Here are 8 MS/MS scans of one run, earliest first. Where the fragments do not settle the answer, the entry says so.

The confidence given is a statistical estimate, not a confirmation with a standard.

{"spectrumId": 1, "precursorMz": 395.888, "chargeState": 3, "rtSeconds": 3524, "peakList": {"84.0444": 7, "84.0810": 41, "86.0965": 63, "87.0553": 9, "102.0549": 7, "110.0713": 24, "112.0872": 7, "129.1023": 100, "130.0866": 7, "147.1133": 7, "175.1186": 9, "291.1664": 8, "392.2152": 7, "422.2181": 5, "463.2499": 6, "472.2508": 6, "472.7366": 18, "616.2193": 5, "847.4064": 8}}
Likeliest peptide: IKPPSAEATSGK, secure
Fragment assignments: 84.0444 E-18 immonium; 84.0810 K-17 immonium; 86.0965 L/I immonium; 102.0549 E immonium; 129.1023 y(1)-18; 130.0866 y(1)-17; 147.1133 y(1); 291.1664 y(3); 392.2152 y(4); 463.2499 y(5); 472.7366 y(10)^2; 847.4064 y(9)

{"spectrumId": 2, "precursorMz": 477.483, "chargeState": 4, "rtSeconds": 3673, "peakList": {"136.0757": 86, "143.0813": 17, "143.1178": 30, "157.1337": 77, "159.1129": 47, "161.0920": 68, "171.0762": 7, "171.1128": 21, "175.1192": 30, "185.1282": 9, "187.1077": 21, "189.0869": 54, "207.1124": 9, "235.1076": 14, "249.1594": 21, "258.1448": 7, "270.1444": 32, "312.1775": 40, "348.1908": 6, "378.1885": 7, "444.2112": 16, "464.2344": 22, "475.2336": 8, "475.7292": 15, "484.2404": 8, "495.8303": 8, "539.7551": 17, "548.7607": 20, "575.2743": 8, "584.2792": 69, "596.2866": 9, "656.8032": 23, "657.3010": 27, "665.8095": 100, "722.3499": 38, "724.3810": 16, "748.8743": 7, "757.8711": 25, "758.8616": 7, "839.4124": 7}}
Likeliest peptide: no reliable match

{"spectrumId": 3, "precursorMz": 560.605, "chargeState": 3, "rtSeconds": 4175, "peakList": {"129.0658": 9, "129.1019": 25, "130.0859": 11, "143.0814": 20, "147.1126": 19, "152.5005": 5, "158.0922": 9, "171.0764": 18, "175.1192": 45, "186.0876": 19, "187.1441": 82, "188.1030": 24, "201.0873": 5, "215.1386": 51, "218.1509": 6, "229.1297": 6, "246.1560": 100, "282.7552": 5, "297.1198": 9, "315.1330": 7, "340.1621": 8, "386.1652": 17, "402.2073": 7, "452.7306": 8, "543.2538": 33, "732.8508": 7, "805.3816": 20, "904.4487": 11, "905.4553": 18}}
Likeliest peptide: unassigned

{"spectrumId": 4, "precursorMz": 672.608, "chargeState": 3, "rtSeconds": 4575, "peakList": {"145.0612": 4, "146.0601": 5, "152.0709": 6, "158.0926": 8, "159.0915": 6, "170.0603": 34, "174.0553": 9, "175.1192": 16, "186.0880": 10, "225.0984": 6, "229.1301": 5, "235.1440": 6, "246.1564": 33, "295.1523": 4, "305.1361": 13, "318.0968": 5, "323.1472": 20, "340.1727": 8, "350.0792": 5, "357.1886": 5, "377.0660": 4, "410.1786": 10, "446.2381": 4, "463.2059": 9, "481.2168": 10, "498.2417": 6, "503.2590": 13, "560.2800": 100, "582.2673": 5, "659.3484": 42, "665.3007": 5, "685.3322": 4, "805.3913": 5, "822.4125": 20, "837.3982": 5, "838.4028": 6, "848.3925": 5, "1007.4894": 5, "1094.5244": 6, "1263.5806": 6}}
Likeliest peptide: unknown

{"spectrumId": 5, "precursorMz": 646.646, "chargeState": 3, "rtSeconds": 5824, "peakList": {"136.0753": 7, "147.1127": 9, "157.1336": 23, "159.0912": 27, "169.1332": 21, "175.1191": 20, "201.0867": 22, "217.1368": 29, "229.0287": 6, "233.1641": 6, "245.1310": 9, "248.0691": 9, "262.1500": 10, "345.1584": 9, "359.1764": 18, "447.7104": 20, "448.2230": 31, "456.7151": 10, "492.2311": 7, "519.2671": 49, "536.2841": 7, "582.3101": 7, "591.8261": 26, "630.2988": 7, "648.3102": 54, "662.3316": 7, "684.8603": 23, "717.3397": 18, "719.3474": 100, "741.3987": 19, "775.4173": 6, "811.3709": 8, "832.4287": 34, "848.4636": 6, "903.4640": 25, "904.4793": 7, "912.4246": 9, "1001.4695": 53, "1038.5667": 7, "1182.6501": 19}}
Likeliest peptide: not identified

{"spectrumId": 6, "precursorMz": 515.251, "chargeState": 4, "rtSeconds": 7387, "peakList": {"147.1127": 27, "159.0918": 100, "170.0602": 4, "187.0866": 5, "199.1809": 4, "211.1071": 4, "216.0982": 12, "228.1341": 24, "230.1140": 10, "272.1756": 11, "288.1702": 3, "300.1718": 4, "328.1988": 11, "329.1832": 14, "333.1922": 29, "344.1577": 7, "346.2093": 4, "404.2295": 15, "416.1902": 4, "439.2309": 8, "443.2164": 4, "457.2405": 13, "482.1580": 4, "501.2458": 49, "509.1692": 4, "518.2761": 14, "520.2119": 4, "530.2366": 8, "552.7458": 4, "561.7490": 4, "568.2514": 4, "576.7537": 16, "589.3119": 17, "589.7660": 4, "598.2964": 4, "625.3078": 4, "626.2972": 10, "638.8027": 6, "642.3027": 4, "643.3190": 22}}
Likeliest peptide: unknown

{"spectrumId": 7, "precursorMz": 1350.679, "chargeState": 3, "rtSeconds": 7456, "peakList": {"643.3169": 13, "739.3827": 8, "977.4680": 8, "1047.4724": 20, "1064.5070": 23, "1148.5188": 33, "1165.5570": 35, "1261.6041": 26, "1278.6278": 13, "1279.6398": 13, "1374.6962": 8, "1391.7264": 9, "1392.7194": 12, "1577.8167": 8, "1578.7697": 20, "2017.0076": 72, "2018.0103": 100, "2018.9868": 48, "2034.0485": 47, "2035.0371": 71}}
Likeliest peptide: none found

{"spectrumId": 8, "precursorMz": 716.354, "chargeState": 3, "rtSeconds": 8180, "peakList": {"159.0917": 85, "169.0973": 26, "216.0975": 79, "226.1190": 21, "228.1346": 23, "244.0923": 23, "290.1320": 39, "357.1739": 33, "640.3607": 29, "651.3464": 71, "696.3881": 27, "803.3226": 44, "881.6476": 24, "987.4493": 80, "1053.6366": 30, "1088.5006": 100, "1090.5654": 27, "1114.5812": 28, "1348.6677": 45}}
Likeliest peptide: TNDQLVQFITALC[+57.0215]C[+57.0215]AHQK, probable
Fragment assignments: 216.0975 b(2); 228.1346 int VQ; 244.0923 int DQ; 357.1739 int DQL; 803.3226 y(6); 987.4493 y(8); 1088.5006 y(9); 1348.6677 y(11)

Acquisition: The analysed material came from Caenorhabditis elegans. The sample: material: whole animals, neuronal proteins labelled by TurboID; genotype: pan-neuronal pkc-1(A160E) gain of function; pan-neuronal TurboID; time: young adult; extract: streptavidin-enriched proteins, total peptides. The digestion used trypsin. Spectra were acquired by HCD fragmentation; the instrument was Q Exactive HF.